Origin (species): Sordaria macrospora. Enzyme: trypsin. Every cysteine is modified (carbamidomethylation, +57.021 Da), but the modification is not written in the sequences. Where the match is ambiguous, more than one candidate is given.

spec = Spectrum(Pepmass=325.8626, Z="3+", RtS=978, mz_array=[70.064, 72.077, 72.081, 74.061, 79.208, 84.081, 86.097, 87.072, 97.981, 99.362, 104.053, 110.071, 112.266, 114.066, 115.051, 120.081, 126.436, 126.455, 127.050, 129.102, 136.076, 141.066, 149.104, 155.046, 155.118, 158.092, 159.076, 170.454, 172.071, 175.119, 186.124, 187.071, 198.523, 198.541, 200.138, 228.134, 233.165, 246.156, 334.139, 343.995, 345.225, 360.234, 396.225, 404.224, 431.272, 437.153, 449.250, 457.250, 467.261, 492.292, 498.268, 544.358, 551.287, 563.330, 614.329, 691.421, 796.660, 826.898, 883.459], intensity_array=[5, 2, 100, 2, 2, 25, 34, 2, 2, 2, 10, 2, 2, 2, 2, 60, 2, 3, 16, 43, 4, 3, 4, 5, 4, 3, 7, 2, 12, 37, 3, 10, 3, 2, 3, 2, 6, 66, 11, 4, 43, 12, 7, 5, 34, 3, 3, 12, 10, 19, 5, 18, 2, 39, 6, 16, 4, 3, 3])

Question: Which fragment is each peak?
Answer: 175.12 = y1, 246.16 = y2, 345.23 = y3, 492.29 = y4, 563.33 = y5, 691.42 = y6, 172.07 = b2, 158.09 = y1-NH3, 155.05 = b2-NH3, 396.23 = b4-NH3, 467.26 = b5-NH3, 614.33 = b6-NH3, 200.14 = internal KA, 228.13 = internal NL, 72.08 = Imm-V, 84.08 = Imm-K-NH3, 86.10 = Imm-L/I, 120.08 = Imm-F

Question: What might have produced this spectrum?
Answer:
1. GNLKAFVAR | 98%

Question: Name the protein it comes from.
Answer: Elongation factor 3 (SMACR_03040, A0A8S8ZNZ7), residues 635 to 643.